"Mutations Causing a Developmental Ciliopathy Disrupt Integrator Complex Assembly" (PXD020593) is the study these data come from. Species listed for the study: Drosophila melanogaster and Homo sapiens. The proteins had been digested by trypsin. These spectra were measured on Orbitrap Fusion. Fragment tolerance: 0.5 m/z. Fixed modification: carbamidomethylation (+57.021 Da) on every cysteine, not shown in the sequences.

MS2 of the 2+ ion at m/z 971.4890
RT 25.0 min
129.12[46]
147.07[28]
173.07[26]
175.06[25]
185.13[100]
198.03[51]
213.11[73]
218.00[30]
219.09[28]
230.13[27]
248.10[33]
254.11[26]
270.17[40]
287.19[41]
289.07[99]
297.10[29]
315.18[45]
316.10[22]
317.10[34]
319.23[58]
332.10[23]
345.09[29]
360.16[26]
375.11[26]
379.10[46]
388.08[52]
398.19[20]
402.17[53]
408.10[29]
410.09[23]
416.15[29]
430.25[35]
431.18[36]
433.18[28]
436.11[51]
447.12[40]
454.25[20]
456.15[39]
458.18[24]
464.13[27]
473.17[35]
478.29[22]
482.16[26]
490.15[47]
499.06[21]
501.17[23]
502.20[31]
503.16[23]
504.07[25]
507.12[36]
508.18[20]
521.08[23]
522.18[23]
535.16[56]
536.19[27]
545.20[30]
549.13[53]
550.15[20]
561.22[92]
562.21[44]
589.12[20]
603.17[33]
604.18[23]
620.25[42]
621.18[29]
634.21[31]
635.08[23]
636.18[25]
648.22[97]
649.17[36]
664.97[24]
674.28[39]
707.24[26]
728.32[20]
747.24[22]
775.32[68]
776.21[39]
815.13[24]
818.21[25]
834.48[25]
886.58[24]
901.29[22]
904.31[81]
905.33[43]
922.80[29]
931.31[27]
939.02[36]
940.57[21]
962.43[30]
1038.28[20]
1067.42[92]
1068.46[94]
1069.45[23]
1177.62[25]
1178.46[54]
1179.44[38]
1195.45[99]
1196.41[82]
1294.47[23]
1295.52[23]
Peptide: LVGCAFVQYETINQATK (confidence 99%)
Modifications: only the fixed ones
Elemental formula: C86H136N22O27S
Monoisotopic mass: 1940.9666 Da
Mass error: -1.6 ppm
Share of listed intensity explained: 40%
Bond coverage: 15 of 16
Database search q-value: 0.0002
Observed mass: 1940.963 Da
Residues whose order the peaks leave open: L1-V2
Marked peaks: 147.07 = y1, 248.10 = y2, 319.23 = y3, 447.12 = y4, 561.22 = y5, 674.28 = y6, 775.32 = y7, 904.31 = y8, 1067.42 = y9, 1195.45 = y10, 1294.47 = y11, 213.11 = b2, 270.17 = b3, 430.25 = b4, 501.17 = b5, 648.22 = b6, 747.24 = b7, 1038.28 = b9, 185.13 = a2, 402.17 = a4, 473.17 = a5, 620.25 = a6, 962.43 = p-H2O^2, 562.21 = y5 isotope, 649.17 = b6 isotope, 776.21 = y7 isotope, 905.33 = y8 isotope, 1196.41 = y10 isotope, 1295.52 = y11 isotope